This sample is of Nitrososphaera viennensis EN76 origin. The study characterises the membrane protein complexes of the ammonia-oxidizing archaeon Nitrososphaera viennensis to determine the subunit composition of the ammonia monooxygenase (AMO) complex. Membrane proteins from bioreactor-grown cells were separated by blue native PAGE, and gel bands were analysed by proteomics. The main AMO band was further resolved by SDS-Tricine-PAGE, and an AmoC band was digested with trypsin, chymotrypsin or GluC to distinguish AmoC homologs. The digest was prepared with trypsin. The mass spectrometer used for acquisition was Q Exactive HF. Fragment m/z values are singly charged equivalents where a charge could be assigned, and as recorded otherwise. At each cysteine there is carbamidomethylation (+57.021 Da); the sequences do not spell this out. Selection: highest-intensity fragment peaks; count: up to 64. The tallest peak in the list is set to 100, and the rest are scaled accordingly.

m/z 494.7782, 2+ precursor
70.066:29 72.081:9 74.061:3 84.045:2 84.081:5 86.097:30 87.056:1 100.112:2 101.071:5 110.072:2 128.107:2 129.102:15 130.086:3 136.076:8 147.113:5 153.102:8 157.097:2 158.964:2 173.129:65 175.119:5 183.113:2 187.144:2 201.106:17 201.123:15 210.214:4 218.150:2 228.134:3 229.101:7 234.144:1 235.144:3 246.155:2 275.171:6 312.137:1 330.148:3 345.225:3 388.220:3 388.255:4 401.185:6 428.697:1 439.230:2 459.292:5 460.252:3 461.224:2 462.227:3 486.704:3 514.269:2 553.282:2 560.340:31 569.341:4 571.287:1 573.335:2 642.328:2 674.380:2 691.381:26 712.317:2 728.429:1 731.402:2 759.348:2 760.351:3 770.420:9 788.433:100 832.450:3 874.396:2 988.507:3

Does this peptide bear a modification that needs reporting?
None to report.

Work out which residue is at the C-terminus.
K, that is, lysine.

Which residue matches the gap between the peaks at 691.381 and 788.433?
Taking the difference yields 97.052, in agreement with proline (P), residue mass 97.053.

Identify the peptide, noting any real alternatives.
TVPMTALGAK - high, 99%

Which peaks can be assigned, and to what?
| m/z | ion |
|---|---|
| 70.066 | immonium P |
| 72.081 | immonium V |
| 74.061 | a1 |
| 84.081 | immonium K-NH3 |
| 86.097 | immonium L/I |
| 129.102 | y1-H2O |
| 130.086 | y1-NH3 |
| 147.113 | y1 |
| 173.129 | a2 |
| 183.113 | b2-H2O |
| 201.106 | internal-PM-CO |
| 201.123 | b2 |
| 218.150 | y2 |
| 229.101 | internal-PM |
| 275.171 | y3 |
| 312.137 | internal-PMT-H2O |
| 330.148 | internal-PMT |
| 388.255 | y4 |
| 401.185 | internal-PMTA |
| 459.292 | y5 |
| 514.269 | internal-PMTAL |
| 560.340 | y6 |
| 571.287 | internal-PMTALG |
| 691.381 | y7 |
| 770.420 | y8-H2O |
| 788.433 | y8 |